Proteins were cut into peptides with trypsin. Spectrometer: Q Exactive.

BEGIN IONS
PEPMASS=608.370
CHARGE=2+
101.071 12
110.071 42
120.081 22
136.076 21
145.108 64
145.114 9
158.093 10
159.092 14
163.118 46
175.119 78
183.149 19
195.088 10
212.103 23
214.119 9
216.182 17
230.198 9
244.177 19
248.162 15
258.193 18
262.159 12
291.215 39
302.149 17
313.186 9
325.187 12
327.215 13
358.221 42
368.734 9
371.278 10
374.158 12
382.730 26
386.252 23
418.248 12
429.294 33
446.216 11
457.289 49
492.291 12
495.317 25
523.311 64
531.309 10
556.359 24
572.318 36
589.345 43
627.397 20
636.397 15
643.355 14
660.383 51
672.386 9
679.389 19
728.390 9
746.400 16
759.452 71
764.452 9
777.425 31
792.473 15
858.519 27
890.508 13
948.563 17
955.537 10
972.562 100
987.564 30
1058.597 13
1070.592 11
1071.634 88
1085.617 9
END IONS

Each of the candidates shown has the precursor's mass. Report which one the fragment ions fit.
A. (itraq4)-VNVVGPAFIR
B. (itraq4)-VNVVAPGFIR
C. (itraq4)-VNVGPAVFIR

B - (itraq4)-VNVVAPGFIR. Matched b and y fragment ions: 9 for A, 12 for B and 7 for C.

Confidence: almost certain, 99%
Assignments:
* 972.562 = y9
* 175.119 = y1
* 759.452 = y7
* 145.108 = whole tag
* 660.383 = y6
* 457.289 = b3
* 589.345 = y5
* 358.221 = b2
* 572.318 = y5-NH3
* 429.294 = a3
* 858.519 = y8
* 556.359 = b4
* 120.081 = F immonium
* 627.397 = b5
* 244.177 = b1
* 302.149 = internal PGF
* 216.182 = a1
* 643.355 = y6-NH3
* 418.248 = y3-NH3
* 325.187 = internal VAPG
* 492.291 = y4
* 158.093 = y1-NH3
* 955.537 = y9-NH3
* 214.119 = internal NV
* 313.186 = internal NVV